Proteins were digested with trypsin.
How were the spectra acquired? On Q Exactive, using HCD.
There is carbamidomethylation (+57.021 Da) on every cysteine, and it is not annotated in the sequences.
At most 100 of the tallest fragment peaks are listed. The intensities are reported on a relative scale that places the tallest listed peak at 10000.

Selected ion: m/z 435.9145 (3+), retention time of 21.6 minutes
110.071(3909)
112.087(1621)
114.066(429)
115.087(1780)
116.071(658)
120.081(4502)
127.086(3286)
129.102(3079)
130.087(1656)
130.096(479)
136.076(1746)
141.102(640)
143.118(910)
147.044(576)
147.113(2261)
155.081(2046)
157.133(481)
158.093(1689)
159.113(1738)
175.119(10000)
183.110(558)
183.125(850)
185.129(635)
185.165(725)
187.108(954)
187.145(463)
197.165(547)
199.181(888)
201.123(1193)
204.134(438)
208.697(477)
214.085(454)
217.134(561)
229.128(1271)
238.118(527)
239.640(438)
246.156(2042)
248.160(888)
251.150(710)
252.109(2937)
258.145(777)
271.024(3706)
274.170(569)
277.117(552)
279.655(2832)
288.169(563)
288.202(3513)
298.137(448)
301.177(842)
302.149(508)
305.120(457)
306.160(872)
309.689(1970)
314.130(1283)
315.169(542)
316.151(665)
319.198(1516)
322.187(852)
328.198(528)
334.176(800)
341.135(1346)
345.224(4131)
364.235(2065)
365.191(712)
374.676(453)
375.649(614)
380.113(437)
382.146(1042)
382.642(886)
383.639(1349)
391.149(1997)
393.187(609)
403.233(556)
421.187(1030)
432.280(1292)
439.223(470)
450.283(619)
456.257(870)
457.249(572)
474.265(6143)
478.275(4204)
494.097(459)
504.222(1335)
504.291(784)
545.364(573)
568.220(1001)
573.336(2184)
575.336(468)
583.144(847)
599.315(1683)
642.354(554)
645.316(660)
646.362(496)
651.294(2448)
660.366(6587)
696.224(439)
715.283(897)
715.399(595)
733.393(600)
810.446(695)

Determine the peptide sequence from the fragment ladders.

The precursor has m/z 435.9145 and charge 3+, which gives a neutral mass of 1304.722 Da.

The y-ion series, read from the C-terminus, with a start of 19.018 (water plus a proton):
y1 175.119: +156.101 = R
y2 246.156: +71.037 = A
y3 345.224: +99.068 = V
y4 474.265: +129.041 = E
y5 573.336: +99.071 = V
y6 660.366: +87.030 = S
Taking the last y ion from MH+ leaves 645.36 = residues not identified by this step

b series | from N-terminus | start H+ (1.007):
b(n) 364.235: +363.228 = residues not identified by this step
b(n) 478.275: +114.040 = N
b(n) 575.336: +97.061 = P
b(n) 646.362: +71.026 = A
b(n) 733.393: +87.031 = S

Combined: (363.228 Da)NPASVEVAR. These steps give only the mass of each gap.

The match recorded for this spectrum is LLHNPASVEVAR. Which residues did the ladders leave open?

- LLH: calculated 363.227, observed 363.228
The whole peptide comes to 1304.720 Da, against 1304.722 measured.

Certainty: 99%
Annotation: y1 at 175.12, y6 at 660.37, y4 at 474.27, b4 at 478.28, y3 at 345.22, immonium H at 110.07, b5-NH3^2 at 279.66, y5 at 573.34, b3 at 364.24, y2 at 246.16, y1-NH3 at 158.09, immonium R-NH3 at 112.09, y2-NH3 at 229.13, a2 at 199.18, y4-H2O at 456.26, int. ASV at 258.15, int. LHN at 365.19, y8-H2O at 810.45, int. SVE at 316.15, a4 at 450.28, b7 at 733.39, b7-H2O at 715.40, b5^2 at 288.17, y6-H2O at 642.35, b6-NH3^2 at 315.17, y3-NH3 at 328.20, b6 at 646.36, b5 at 575.34, int. SVE-H2O at 298.14, b4^2 at 239.64